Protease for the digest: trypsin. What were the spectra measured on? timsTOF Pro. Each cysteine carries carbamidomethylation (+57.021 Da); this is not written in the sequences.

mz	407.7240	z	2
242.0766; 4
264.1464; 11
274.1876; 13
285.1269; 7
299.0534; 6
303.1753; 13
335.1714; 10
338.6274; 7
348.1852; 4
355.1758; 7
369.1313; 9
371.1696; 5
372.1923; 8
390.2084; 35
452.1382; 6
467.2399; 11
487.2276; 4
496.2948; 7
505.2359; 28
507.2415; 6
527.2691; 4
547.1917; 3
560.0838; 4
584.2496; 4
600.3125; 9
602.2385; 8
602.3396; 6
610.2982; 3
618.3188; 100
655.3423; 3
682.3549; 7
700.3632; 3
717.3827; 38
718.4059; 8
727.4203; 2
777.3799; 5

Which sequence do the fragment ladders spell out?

Given a precursor m/z of 407.7240 and a charge of 2+, the neutral mass equals 813.433 Da.

y-ion ladder, read starting at the C-terminus, from H2O plus a proton (19.018):
y? 303.1753: +284.1575 = perhaps Q + R (order unknown)
y? 390.2084: +87.0331 = S
y? 505.2359: +115.0275 = D
y? 618.3188: +113.0829 = L/I
y? 717.3827: +99.0639 = V
From the final y ion to the full peptide (MH+): 97.06 = P

Reading, N- to C-terminus: PVLDS[284.1575 Da] (unresolved stretches are given as masses). I and L are not distinguished.

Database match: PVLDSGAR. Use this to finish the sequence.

GAR accounts for the 284.1575 gap (calc. 284.160).
Total: 813.434 Da calculated, 813.433 Da from the precursor.

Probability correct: 0.99
Labelled peaks:
618.3188: y6
717.3827: y7
390.2084: y4
505.2359: y5
303.1753: y3
600.3125: y6-H2O
487.2276: y5-H2O
700.3632: y7-NH3